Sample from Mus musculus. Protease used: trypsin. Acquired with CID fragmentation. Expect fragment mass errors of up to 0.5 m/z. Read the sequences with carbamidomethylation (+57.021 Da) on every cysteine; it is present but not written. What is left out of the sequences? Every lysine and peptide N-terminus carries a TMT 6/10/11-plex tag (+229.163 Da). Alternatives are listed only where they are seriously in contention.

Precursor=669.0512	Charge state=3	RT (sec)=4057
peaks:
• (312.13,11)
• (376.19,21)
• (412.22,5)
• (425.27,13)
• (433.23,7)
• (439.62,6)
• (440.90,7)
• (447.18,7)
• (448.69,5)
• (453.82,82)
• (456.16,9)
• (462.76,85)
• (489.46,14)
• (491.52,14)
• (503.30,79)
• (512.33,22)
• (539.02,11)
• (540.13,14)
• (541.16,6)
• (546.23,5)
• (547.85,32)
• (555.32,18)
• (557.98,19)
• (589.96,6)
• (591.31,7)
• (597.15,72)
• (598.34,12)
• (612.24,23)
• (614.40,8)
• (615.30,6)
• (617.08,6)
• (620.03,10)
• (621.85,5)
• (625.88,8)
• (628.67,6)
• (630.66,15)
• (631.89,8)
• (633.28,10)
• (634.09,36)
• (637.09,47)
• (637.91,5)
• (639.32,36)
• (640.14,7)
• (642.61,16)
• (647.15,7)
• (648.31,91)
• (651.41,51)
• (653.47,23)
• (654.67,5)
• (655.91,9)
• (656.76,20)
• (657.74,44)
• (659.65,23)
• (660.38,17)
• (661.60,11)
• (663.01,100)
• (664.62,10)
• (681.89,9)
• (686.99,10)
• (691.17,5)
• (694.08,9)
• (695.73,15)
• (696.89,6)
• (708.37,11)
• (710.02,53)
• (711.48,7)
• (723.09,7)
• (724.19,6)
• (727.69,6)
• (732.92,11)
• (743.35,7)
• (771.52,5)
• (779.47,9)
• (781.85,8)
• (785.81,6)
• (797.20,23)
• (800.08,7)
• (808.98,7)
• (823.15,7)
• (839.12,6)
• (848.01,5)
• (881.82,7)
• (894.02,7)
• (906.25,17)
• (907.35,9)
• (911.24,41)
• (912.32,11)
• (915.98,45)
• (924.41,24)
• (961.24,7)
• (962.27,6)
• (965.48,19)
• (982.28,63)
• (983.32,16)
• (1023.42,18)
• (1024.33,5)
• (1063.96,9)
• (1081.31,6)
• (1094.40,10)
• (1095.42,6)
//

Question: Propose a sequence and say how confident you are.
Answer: VLLGPNTVANSIGDIHR
ID confidence: very strong, 99%

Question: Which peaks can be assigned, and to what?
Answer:
y4: 540.13
y5 +G: 597.15
y6 +I: 710.02
y7 +S: 797.20
y8 +N: 911.24
y8 2+: 456.16
y9 +A: 982.28
y9 2+: 491.52
y10 +V: 1081.31
b3 +VLL: 555.32
b4 +G: 612.24
b7 +PNT: 924.41
b8 +V: 1023.42
b8 2+: 512.33
b9 +A: 1094.40
b9 2+: 547.85
b11 2+ +NS: 648.31
b16 2+: 915.98
b8-H2O 2+: 503.30
b11-H2O 2+: 639.32
b12-H2O 2+: 695.73
prec-H2O 3+: 663.01
y5 isotope: 598.34
y8 isotope: 912.32
y9 isotope: 983.32
b8 isotope: 1024.33
b9 isotope: 1095.42

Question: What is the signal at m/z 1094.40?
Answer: Ion b9 is the peak at m/z 1094.40: the first 9 residues (VLLGPNTVA), charge 1+.

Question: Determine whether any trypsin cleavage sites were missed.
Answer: No missed cleavages.